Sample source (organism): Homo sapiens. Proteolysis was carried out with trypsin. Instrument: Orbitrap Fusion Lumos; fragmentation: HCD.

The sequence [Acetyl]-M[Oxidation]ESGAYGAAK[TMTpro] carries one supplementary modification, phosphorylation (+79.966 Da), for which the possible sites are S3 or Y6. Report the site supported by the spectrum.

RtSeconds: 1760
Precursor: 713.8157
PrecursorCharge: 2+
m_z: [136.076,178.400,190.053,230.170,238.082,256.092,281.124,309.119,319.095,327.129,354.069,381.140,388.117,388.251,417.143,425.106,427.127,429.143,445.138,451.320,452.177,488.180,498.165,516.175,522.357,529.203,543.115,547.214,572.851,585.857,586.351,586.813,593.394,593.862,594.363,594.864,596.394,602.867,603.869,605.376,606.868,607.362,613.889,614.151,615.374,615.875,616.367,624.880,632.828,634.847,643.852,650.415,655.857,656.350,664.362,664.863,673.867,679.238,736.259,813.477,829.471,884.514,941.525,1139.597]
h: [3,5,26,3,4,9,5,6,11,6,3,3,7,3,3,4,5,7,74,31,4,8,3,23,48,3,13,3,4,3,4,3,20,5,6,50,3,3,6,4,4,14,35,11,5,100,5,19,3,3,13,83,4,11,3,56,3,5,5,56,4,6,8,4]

b4 at 543.115, b5 at 614.151 and y5 at 813.477 can be explained by S3 but not by Y6. The modification is located at S3, i.e. [Acetyl]-M[Oxidation]ES[Phospho]GAYGAAK[TMTpro].

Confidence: firm
Peak identities: imm Y at 136.076; b1 at 190.053; b2 at 319.095; int ES[Phospho]G at 354.069; b3-H3PO4 at 388.117; int ES[Phospho]GA at 425.106; b4-H3PO4 at 445.138; y1 at 451.320; b5-H3PO4 at 516.175; y2 at 522.357; b4 at 543.115; y3 at 593.394; b5 at 614.151; y4 at 650.415; b6-H3PO4 at 679.238; b7-H3PO4 at 736.259; y5 at 813.477; y6 at 884.514; y9-H3PO4 at 1139.597